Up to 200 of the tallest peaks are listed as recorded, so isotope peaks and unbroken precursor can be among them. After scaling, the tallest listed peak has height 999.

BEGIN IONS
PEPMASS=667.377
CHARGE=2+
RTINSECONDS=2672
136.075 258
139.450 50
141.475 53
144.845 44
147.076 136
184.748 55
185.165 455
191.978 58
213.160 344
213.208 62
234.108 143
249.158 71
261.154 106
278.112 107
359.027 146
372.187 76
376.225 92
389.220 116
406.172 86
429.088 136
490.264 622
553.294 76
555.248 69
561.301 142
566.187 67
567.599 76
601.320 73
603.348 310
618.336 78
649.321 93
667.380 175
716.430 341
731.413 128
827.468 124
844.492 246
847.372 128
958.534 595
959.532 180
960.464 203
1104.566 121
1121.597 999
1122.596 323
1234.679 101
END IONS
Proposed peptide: VLYNQLITQNK
Match confidence: 99%
Theoretical neutral mass: 1332.7402 Da | Share of listed intensity explained: 77% | Bond coverage: 9 of 10 | Protein match: Leucine-specific-binding protein (livK, A0A0D8FQH3) | Location: 106-116 | Neutral mass: 1332.739 Da | Peptide ends: one end was not made by the enzyme | Residues whose order the peaks leave open: N10-K11
Fragment assignments:
136.075 immonium Y
185.165 a2
213.160 b2
261.154 y2
278.112 int. YN
372.187 y3-NH3
376.225 b3
389.220 y3
406.172 int. YNQ
490.264 b4
561.301 y9^2
603.348 y5
667.380 precursor^2
716.430 y6
731.413 b6
827.468 b7-NH3
844.492 b7
958.534 y8
959.532 y8 13C
1104.566 y9-NH3
1121.597 y9
1122.596 y9 13C
1234.679 y10

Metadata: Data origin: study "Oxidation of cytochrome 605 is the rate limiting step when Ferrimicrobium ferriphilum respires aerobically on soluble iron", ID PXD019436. The sample is from Ferrimicrobium acidiphilum DSM 19497. The study asks which respiratory proteins let the acidophilic actinobacterium Ferrimicrobium acidiphilum oxidise extracellular ferrous iron, combining in situ absorbance kinetics on intact cells with genomic and proteomic analysis. For the proteome, a single cell pellet was digested and fractionated offline into 12 fractions, each analysed by LC-MS/MS. Enzyme: trypsin. Which instrument and fragmentation? Orbitrap Fusion and HCD.